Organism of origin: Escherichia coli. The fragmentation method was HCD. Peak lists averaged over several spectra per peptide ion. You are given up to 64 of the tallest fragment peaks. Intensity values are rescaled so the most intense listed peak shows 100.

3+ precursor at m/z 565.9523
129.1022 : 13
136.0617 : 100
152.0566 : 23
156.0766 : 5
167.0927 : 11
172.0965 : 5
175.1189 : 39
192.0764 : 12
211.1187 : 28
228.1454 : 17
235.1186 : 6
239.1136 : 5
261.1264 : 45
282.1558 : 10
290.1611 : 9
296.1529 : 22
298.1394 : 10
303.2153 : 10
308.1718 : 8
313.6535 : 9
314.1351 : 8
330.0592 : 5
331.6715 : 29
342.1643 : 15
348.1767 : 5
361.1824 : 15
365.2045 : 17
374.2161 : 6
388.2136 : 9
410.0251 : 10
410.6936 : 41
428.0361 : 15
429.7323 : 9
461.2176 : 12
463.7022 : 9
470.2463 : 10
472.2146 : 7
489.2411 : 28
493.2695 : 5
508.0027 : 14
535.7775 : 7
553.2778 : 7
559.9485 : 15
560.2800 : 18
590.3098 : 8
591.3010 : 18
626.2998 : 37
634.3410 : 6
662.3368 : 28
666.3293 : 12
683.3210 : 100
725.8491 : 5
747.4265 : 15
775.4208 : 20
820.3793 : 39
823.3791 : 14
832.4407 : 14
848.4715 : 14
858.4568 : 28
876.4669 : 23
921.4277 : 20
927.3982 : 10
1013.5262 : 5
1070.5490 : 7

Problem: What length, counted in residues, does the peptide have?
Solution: Residues: 15.

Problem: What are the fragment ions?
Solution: 175.1189 y(1) | 211.1187 b(2)-NH3 | 228.1454 b(2) | 235.1186 HP internal | 239.1136 TH internal | 296.1529 b(5)^2+ | 298.1394 PEA internal | 313.6535 y(5)^2+ | 331.6715 b(6)^2+ | 342.1643 y(6)^2+ | 348.1767 b(3)-NH3 | 361.1824 y(3) | 365.2045 b(3) | 388.2136 b(7)^2+ | 410.6936 y(7)^2+ | 429.7323 b(8)-H2O^2+ | 461.2176 y(8)^2+ | 472.2146 y(4)-NH3 | 489.2411 y(4) | 535.7775 b(10)^2+ | 553.2778 y(10)^2+ | 559.9485 prec-H2O^3+ | 560.2800 prec-NH3^3+ | 591.3010 b(5) | 626.2998 y(5) | 634.3410 a(6) | 662.3368 b(6) | 666.3293 y(12)^2+ | 683.3210 y(6) | 725.8491 y(13)-H2O^2+ | 747.4265 a(7) | 775.4208 b(7) | 820.3793 y(7) | 848.4715 a(8) | 858.4568 b(8)-H2O | 876.4669 b(8) | 921.4277 y(8) | 1013.5262 b(9) | 1070.5490 b(10)

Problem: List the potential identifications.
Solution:
* ARHPEALTHGHQGER, probability 99%